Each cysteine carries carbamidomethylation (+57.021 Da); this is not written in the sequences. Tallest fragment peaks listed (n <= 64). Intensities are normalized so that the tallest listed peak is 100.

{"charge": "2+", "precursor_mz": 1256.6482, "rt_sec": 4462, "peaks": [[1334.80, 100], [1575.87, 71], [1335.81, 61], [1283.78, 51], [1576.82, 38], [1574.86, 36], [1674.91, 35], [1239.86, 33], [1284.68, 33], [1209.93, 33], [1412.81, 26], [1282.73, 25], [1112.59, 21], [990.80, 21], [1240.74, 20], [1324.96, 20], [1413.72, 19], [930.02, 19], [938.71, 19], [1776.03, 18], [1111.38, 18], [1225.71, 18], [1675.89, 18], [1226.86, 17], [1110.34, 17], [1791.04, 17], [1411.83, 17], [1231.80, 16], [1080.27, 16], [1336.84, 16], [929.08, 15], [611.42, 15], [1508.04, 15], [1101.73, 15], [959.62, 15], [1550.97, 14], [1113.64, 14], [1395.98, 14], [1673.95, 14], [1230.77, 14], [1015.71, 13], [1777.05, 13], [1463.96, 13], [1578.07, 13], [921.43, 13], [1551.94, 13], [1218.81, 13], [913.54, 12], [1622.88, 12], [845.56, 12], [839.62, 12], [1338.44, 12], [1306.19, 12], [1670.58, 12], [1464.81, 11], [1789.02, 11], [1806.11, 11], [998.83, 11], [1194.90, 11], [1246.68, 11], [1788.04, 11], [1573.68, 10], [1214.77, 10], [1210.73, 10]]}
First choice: LQLNDAALVYEPETSTALGFGFR 0.60 or another sequence or form 0.40
Observed mass: 2511.282 Da
Explained peaks: 1282.73 [y12], 1411.83 [y13], 1574.86 [y14], 1673.95 [y15], 839.62 [b8], 938.71 [b9], 1101.73 [b10], 1230.77 [b11]

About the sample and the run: The analysed material came from Cutibacterium granulosum DSM 20700. Proteins were digested with trypsin. Instrument: Orbitrap Fusion Lumos; fragmentation: CID. Fragments were measured at unit resolution, so match them within 0.5 m/z.